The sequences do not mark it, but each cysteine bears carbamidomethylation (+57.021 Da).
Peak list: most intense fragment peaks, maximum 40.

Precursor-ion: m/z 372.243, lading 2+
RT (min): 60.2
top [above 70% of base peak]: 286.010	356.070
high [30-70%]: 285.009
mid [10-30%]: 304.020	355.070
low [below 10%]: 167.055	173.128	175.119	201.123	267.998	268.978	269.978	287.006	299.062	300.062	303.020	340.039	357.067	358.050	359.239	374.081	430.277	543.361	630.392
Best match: ISLAALR - 0.90
Theoretical neutral mass: 742.4701 Da
Explained intensity: 7%
Protein match: Multidrug resistance-associated protein/mitoxantrone resistance protein, ABC superfamily (A0A0F7SW77)
Protein positions: 1531-1537
Precursor neutral mass: 742.471 Da
Ion assignments: 175.119 [y1], 359.239 [y3], 430.277 [y4], 543.361 [y5], 630.392 [y6], 201.123 [b2], 173.128 [a2]

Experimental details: Source organism: Phaffia rhodozyma. Sample details: strain: CBS 6938; genotype: wild type; material: cells; time: 12 h culture; extract: K-ε-GG ubiquitin remnant peptide enrichment. Cleaved with trypsin. These are HCD spectra acquired on Q Exactive HF-X.